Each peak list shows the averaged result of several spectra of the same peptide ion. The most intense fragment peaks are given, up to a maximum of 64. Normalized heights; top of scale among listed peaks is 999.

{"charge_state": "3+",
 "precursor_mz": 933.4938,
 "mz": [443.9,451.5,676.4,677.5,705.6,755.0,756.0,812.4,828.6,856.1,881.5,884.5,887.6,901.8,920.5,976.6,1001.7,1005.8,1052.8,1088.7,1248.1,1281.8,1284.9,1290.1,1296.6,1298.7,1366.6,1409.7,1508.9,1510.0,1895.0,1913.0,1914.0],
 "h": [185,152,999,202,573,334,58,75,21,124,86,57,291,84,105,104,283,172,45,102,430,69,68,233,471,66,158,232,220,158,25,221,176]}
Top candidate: [iTRAQ8plex]-NAAEGTYDAVIVDSSDPIGPAK[iTRAQ8plex] (fairly confident, 90%)
Molecular formula: C108[13C]14H196N30[15N]2O42 | Theoretical neutral mass: 2797.4595 Da | Share of listed intensity explained: 71% | Backbone bonds with an ion: 10 of 21 | From protein: Spermidine synthase 2 (SPDSYN2, O48661) | Residues: 193-214 | Taxon: Arabidopsis thaliana
Marked peaks: y6^2 443.9, y1 451.5, y4 676.4, y4 iso1 677.5, b11^2 705.6, b12^2 755.0, b13^2 812.4, b14^2 856.1, y7 1001.7, b17^2 1005.8, y8 1088.7, b10 1296.6, b11 1409.7, b12 1508.9, b12 iso1 1510.0, b16-H2O 1895.0, b16 1913.0, b16 iso1 1914.0

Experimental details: Sample organism: Arabidopsis thaliana. MS/MS fragmentation: CID. Fragment tolerance: 0.5 m/z.